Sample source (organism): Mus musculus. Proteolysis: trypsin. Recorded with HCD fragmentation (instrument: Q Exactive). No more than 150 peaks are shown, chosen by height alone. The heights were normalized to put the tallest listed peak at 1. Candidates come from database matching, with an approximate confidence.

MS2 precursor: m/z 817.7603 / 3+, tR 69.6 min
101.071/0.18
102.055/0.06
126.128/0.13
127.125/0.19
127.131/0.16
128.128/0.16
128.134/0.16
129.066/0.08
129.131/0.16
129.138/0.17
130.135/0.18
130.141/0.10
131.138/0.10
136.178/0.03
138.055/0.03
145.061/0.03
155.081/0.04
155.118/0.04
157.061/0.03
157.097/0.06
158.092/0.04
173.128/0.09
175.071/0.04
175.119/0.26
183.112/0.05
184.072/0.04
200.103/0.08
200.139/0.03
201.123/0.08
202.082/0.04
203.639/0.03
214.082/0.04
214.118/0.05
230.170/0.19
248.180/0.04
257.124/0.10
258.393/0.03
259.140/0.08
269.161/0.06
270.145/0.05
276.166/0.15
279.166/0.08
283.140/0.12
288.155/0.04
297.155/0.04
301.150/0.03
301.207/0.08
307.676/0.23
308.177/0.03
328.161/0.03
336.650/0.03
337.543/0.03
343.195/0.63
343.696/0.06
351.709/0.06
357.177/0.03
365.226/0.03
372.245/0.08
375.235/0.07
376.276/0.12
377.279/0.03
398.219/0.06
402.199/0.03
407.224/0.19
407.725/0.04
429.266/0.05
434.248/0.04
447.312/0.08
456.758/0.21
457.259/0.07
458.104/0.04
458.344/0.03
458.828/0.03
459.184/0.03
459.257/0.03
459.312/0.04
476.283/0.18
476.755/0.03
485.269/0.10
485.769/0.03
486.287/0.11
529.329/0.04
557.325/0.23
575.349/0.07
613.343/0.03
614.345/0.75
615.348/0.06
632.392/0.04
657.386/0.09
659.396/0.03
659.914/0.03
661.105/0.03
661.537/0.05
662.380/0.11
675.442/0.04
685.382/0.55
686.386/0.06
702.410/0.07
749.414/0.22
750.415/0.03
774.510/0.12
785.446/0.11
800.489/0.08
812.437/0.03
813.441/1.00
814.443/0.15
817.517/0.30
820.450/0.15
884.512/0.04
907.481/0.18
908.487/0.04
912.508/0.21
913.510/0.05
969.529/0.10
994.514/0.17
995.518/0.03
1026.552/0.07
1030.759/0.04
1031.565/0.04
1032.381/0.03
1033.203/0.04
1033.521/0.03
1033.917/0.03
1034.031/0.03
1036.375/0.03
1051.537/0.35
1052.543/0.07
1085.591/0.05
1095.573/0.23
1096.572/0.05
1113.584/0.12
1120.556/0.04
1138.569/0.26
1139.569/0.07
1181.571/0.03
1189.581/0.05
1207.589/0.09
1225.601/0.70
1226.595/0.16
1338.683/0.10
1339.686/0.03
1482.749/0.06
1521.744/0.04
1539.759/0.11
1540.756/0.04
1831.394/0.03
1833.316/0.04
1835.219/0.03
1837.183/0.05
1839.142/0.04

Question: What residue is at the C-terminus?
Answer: Arginine [R].

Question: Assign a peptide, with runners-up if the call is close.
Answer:
#1 (+229.16)-AAGGAGAQVGGSISSGSSASSVTVTR (prob. 0.99)

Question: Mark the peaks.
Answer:
b8 813.441
b6 614.345
y13 1225.601
b7 685.382
y11 1051.537
y1 175.119
y12 1138.569
b5 557.325
b12-H2O 1095.573
y7 749.414
b9 912.508
reporter 127.125
whole tag 230.170
y4 476.283
reporter 130.135
Imm-Q 101.071
y9 907.481
reporter 129.138
y10 994.514
y13 M+1 1226.595
reporter 128.128
reporter 128.134
reporter 129.131
reporter 127.131
b8 M+1 814.443
y2 276.166
y8 820.450
reporter 126.128
b12 1113.584
a8 785.446
y17 1539.759
b4 486.287
y6 662.380
reporter 131.138
y14 1338.683
reporter 130.141
b10 969.529
internal GAQ 257.124
a7 657.386
internal SI-CO 173.128
y13-H2O 1207.589
b1 301.207
internal SI 201.123
b2 372.245
internal AQ 200.103
y2-NH3 259.140
internal AG 129.066
y3 375.235
b11 1026.552
y12 M+1 1139.569
y11 M+1 1052.543
y5 575.349
b7 M+1 686.386
b6 M+1 615.348
internal VG 157.097
y16 1482.749
b3 429.266
b9 M+1 913.510
a12 1085.591
internal SI-H2O 183.112
internal SIS-H2O 270.145
b12-H2O M+1 1096.572
internal VGG 214.118
internal SIS 288.155
y17 M+1 1540.756
y17-H2O 1521.744
y12-H2O 1120.556
internal GGS 202.082
internal GGS-H2O 184.072
y9 M+1 908.487
internal SS 175.071
a5 529.329
y1-NH3 158.092
a9 884.512
y4-NH3 459.257
internal AGAQ 328.161
y10 M+1 995.518
internal GS 145.061
y14 M+1 1339.686
internal SS-H2O 157.061
internal VGGS 301.150
y7 M+1 750.415
y11-H2O 1033.521